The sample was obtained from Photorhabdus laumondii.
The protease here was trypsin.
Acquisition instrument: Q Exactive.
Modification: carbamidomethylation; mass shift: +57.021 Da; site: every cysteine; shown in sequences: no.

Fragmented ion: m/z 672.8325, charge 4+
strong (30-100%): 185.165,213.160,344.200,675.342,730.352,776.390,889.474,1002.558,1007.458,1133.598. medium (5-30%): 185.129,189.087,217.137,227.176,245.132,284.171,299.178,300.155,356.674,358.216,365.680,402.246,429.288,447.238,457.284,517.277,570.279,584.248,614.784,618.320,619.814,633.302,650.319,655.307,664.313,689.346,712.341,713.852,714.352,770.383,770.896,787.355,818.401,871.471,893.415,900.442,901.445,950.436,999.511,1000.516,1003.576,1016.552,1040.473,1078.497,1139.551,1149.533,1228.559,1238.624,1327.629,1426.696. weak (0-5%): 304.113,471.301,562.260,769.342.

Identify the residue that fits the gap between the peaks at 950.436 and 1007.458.
The two peaks differ by 57.022; this matches glycine (G), residue mass 57.021.

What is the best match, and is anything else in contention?
TSDWDERPALGVVLAAGGYPADYHK
Confidence: 99%

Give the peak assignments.
189.087 b2, 284.171 y2, 304.113 b3, 356.674 y6-H2O++, 365.680 y6++, 447.238 y3, 562.260 y4, 584.248 PADYH internal, 614.784 b11++, 633.302 y5, 655.307 b12-H2O++, 664.313 b12++, 712.341 y6-H2O, 713.852 b13++, 714.352 b13++ M+1, 730.352 y6, 893.415 y7, 950.436 y8, 1007.458 y9, 1078.497 y10, 1149.533 y11, 1228.559 b11, 1327.629 b12, 1426.696 b13
Apparently also in the isolation window: LVMLLTGTDNIR (2+), giving 213.160 b2, 344.200 b3, 402.246 y3, 457.284 b4, 517.277 y4, 618.320 y5, 675.342 y6, 776.390 y7, 889.474 y8, 1002.558 y9, 1133.598 y10